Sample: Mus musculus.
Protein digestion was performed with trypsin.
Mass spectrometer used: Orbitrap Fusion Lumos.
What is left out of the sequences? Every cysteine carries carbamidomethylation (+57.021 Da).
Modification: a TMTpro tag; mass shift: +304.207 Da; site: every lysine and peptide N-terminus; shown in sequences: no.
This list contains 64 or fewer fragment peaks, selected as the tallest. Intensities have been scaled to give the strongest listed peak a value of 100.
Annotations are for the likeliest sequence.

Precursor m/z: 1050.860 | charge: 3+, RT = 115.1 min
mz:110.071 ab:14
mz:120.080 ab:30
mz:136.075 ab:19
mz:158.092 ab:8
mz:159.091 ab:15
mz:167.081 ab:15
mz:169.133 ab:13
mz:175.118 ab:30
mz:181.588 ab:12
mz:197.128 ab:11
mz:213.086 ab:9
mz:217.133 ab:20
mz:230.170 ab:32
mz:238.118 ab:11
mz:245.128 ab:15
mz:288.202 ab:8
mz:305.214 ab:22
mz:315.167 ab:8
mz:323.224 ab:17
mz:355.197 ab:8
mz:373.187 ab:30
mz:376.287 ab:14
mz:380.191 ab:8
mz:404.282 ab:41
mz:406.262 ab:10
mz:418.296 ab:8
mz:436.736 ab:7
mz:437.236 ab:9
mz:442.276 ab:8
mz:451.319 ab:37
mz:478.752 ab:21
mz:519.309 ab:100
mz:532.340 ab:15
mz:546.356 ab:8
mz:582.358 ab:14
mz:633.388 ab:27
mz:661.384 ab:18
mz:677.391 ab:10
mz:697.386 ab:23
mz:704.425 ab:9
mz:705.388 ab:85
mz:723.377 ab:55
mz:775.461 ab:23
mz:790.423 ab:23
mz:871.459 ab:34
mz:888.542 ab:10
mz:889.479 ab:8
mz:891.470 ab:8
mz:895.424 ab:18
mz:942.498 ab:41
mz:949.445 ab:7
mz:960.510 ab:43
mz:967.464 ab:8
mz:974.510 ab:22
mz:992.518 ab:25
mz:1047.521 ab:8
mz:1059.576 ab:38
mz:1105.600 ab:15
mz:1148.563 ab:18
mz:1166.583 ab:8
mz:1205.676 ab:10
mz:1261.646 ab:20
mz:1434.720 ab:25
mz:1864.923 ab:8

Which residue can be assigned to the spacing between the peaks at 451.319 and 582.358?
The gap is 131.039, which matches methionine (M), residue mass 131.040.

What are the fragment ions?
120.080 (immonium F), 305.214 (tag ion), 373.187 (internal PFQ), 376.287 (a1), 404.282 (b1), 451.319 (y1), 532.340 (b2), 582.358 (y2), 633.388 (a3), 661.384 (b3), 697.386 (y3), 790.423 (b4), 891.470 (b5), 974.510 (b6-H2O), 992.518 (b6), 1105.600 (b7), 1434.720 (b10)

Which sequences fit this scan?
VQEETTLVDDPFQMATGGMVDMK (secure)

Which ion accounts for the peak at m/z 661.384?
m/z 661.384 is assigned as b3, that is, the first 3 residues (VQE), charge 1+.

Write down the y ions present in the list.
y1, y2 and y3.

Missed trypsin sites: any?
It has none.

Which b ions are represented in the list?
b1, b2, b3, b4, b5, b6, b7 and b10.